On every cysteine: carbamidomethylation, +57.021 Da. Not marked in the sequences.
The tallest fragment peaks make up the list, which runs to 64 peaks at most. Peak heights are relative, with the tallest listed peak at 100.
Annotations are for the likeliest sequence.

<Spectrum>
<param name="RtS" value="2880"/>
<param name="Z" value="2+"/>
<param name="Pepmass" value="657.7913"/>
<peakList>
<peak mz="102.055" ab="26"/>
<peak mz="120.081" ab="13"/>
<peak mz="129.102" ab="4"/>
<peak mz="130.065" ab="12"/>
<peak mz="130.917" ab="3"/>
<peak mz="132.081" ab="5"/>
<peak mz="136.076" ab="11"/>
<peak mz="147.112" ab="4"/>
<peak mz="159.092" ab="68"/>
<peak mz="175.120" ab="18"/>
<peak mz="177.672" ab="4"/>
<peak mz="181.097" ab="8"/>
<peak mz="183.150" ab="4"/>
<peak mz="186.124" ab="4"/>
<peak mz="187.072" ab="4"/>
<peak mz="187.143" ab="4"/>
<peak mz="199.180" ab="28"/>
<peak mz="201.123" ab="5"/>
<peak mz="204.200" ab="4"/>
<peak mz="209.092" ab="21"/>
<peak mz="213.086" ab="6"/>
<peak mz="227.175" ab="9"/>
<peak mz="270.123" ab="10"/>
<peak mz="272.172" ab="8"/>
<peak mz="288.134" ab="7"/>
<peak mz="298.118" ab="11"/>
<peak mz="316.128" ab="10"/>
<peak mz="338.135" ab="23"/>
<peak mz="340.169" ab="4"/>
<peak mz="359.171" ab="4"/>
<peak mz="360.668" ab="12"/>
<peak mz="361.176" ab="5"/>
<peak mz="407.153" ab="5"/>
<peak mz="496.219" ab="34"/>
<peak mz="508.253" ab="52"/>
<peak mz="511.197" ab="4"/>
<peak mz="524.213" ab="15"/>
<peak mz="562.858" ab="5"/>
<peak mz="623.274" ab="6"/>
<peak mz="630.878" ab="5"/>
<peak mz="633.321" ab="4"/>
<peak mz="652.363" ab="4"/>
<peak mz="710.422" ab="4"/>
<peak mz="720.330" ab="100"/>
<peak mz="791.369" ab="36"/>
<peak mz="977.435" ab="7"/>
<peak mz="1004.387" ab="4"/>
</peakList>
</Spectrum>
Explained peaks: [(102.06, "immonium E"), (120.08, "immonium F"), (159.09, "immonium W"), (175.12, "y1+"), (181.10, "a2+"), (187.07, "internal-GE"), (209.09, "b2+"), (213.09, "internal-PD"), (288.13, "internal-EW-CO"), (298.12, "internal-EW-H2O"), (316.13, "internal-EW"), (338.14, "b3+"), (360.67, "y6++"), (361.18, "y3+"), (496.22, "a4+"), (508.25, "y4+"), (524.21, "b4+"), (623.27, "y5+"), (720.33, "y6+"), (791.37, "y7+"), (977.44, "y8+")]
Candidate: (pyro)-QPEWAPDFGER, probability 0.99
Modifications: cyclisation to pyroglutamate on the N-terminus
Formula: C60H79N15O19
Mass error: +0.3 ppm
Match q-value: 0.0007
Measured neutral mass: 1313.568 Da

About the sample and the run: Digestion was done with trypsin. Instrument = Q Exactive HF; fragmentation = HCD.